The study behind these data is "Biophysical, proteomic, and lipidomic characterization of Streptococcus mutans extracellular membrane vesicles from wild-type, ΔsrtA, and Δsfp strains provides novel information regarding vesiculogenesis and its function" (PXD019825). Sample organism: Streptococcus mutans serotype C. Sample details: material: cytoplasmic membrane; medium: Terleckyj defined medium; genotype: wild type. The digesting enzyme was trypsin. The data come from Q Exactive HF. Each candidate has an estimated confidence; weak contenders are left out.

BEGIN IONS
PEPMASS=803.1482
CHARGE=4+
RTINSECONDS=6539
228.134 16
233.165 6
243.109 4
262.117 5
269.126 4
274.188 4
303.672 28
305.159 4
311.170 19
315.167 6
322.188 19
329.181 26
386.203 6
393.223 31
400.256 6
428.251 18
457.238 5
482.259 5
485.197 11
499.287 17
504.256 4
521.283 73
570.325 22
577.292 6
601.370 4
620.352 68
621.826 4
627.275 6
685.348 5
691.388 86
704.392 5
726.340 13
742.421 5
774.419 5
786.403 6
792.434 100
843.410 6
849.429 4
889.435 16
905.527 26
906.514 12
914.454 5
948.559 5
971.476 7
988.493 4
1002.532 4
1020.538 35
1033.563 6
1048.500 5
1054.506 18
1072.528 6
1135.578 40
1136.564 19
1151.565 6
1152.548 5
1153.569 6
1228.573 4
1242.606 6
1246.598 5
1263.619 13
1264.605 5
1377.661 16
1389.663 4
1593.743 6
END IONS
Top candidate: LSQVAADTGQTVAFLNSENQDDLTAVQAFR (99%)
Formula: C137H217N39O50; Mass error: +0.0 ppm; Cleavages seen: 21 of 29; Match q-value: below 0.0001; Source protein: Conjugal transfer protein TraF (traF, A0AAX1K2F8); Taxon: Streptococcus mutans; Precursor neutral mass: 3208.564 Da; Residues whose order the peaks leave open: L1-Q3, V12-N16, S17-E18, F29-R30
Fragment annotation: 322.188 y2 | 393.223 y3 | 521.283 y4 | 620.352 y5 | 691.388 y6 | 792.434 y7 | 905.527 y8 | 1020.538 y9 | 1135.578 y10 | 1263.619 y11 | 1377.661 y12 | 1593.743 y14 | 329.181 b3 | 428.251 b4 | 499.287 b5 | 570.325 b6 | 685.348 b7 | 786.403 b8 | 843.410 b9 | 971.476 b10 | 1072.528 b11 | 305.159 y2-NH3 | 504.256 y4-NH3 | 774.419 y7-H2O | 1002.532 y9-H2O | 1246.598 y11-NH3 | 311.170 b3-H2O | 482.259 b5-NH3 | 1054.506 b11-H2O | 1153.569 b12-H2O | 400.256 a4 | 228.134 QV internal | 243.109 NQ internal | 315.167 SQV internal | 386.203 SQVA internal